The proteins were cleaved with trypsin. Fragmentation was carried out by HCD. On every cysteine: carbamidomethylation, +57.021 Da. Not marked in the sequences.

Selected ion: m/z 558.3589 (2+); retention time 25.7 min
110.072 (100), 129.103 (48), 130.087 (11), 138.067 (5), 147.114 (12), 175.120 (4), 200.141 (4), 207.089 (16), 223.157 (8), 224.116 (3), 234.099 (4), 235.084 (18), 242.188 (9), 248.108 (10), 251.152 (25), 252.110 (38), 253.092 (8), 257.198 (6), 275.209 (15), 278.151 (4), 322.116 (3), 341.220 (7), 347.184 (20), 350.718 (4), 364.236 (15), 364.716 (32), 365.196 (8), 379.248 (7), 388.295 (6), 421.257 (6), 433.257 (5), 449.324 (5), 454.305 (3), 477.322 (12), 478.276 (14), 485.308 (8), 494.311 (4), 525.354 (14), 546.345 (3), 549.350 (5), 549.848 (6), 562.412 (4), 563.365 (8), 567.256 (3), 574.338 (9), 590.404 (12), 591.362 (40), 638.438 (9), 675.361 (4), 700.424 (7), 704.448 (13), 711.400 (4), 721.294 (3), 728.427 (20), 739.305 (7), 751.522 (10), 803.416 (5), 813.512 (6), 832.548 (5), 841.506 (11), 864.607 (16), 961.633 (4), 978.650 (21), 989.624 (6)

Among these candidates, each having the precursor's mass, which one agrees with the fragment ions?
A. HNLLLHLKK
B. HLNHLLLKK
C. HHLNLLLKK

Answer: A

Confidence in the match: high
Fragment annotation: 147.114 y1 | 275.209 y2 | 388.295 y3 | 525.354 y4 | 638.438 y5 | 751.522 y6 | 864.607 y7 | 978.650 y8 | 252.110 b2 | 365.196 b3 | 478.276 b4 | 591.362 b5 | 728.427 b6 | 364.716 b6^2 | 841.506 b7 | 421.257 b7^2 | 485.308 b8^2 | 129.103 y1-18 | 130.087 y1-17 | 257.198 y2-18 | 961.633 y8-17 | 234.099 b2-18 | 235.084 b2-17 | 347.184 b3-18 | 574.338 b5-17 | 711.400 b6-17 | 224.116 a2 | 563.365 a5 | 700.424 a6 | 813.512 a7 | 549.350 precursor-18^2 | 549.848 precursor-17^2 | 223.157 internal LH-28 | 242.188 internal LK | 251.152 internal LH | 341.220 internal NLL | 364.236 internal LLH | 379.248 internal HLK | 454.305 internal NLLL | 477.322 internal LLLH | 110.072 imm. H